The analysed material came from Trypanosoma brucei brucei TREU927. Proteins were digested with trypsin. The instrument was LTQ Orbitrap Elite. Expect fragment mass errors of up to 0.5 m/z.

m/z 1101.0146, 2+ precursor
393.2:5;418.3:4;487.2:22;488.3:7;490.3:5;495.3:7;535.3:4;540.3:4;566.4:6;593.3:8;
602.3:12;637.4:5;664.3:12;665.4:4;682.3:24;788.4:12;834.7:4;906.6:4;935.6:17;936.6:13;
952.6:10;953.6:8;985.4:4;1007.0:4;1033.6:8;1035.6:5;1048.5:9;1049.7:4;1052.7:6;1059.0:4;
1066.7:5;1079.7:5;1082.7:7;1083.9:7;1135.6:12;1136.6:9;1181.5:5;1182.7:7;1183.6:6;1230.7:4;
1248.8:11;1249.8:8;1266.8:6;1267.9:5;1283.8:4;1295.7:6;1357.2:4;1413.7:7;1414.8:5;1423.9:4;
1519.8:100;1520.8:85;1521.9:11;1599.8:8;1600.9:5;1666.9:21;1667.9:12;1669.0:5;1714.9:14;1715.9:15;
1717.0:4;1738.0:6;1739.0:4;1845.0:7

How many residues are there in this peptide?
20 residues.

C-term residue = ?
Lysine, symbol K.

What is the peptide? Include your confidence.
  YGGDAAFPSSLSLFWDPENK [0.99]

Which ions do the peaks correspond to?
487.2 [y4], 602.3 [y5], 788.4 [y6], 935.6 [y7], 1135.6 [y9], 1248.8 [y10], 1519.8 [y13], 1666.9 [y14], 1738.0 [y15], 393.2 [b4], 535.3 [b6], 682.3 [b7], 1066.7 [b11], 1266.8 [b13], 1413.7 [b14], 1599.8 [b15], 1714.9 [b16], 1230.7 [y10-18], 664.3 [b7-18], 1048.5 [y8 or b11-18], 488.3 [y4 13C], 665.4 [b7-18 13C], 936.6 [y7 13C], 1136.6 [y9 13C], 1249.8 [y10 13C], 1267.9 [b13 13C], 1414.8 [b14 13C], 1520.8 [y13 13C], 1600.9 [b15 13C], 1667.9 [y14 13C], 1715.9 [b16 13C], 1739.0 [y15 13C]

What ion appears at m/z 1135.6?
m/z 1135.6: y9, the last 9 residues (SLFWDPENK), charge 1+.

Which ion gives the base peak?
mz=1519.8; ion=y13; description=the last 13 residues (PSSLSLFWDPENK), charge 1+

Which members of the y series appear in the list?
y4, y5, y6, y7, y9, y10, y13, y14 and y15.

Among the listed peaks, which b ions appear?
b4, b6, b7, b11, b13, b14, b15 and b16.